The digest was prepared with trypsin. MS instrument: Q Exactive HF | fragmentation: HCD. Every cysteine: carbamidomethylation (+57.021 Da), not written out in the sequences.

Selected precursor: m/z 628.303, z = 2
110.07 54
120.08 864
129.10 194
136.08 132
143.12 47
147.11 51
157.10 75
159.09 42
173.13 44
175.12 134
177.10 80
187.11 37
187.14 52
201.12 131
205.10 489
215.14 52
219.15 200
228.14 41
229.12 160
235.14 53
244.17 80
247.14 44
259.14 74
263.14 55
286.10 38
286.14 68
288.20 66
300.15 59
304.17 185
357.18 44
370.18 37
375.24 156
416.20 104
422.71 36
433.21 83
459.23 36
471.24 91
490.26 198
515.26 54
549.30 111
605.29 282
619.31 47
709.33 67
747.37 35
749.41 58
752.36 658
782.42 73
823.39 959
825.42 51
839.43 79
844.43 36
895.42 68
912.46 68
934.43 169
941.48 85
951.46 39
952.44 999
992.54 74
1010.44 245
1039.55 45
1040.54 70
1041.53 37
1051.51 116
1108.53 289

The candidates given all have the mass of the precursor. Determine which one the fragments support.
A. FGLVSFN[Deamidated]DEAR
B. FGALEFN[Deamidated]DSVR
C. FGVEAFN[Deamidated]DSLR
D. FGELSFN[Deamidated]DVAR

C

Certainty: secure
Interpreted peaks: y8 952.44 | y7 823.39 | imm(F) 120.08 | y6 752.36 | b2 205.10 | y10 1108.53 | y5 605.29 | y4 490.26 | int. GV-28 129.10 | b3 304.17 | y8-18 934.43 | int. VE 229.12 | y3 375.24 | y1 175.12 | int. SL 201.12 | y9 1051.51 | b4 433.21 | a2 177.10 | int. GV 157.10 | int. GVE 286.14 | y2 288.20 | int. VEA 300.15 | int. GVEA 357.18 | int. SL-28 173.13